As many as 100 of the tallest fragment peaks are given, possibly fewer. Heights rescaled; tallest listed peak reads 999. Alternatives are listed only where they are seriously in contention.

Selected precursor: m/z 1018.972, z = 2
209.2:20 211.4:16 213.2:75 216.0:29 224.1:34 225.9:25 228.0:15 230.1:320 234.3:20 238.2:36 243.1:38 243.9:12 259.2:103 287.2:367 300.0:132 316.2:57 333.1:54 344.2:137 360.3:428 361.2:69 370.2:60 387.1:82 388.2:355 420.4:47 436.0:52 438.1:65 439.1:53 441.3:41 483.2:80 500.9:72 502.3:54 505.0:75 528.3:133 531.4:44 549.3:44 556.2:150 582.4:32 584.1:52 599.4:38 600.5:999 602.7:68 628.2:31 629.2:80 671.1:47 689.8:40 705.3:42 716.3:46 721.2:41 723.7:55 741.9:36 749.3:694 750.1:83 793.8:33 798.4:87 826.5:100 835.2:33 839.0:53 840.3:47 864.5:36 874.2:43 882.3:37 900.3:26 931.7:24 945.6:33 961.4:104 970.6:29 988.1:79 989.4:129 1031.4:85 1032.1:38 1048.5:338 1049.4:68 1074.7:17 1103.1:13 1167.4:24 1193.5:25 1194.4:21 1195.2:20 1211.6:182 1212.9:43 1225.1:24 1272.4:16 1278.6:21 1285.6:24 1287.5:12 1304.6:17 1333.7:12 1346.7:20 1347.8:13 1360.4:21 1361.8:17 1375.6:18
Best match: (+229.16)-GTPDPEYPSDSNQSGTR - very strong, 99%
Mods: a TMT 6/10/11-plex tag on the N-terminus
Calculated monoisotopic mass: 2035.9286 Da
Explained intensity: 58%
Bond coverage: 10 of 16
Protein: Alkaline phosphatase (Alpi, F8VPQ6)
Location: 231-247
Precursor neutral mass: 2035.929 Da
Matched peaks: 333.1 y3, 420.4 y4, 749.3 y7, 864.5 y8, 1048.5 y10, 1211.6 y11, 287.2 b1, 388.2 b2, 600.5 b4, 826.5 b6, 989.4 b7, 1375.6 b11, 316.2 y3-NH3, 1031.4 y10-NH3, 1193.5 y11-H2O, 370.2 b2-H2O, 582.4 b4-H2O, 360.3 a2, 798.4 a6, 961.4 a7, 259.2 a1 or y2-NH3, 750.1 y7 isotope, 1049.4 y10 isotope, 1194.4 y11-H2O isotope

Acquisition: The sample was obtained from Mus musculus. Digestion enzyme: trypsin. Spectra were acquired on Orbitrap Eclipse. The fragment scans are low resolution (about ±0.5 m/z).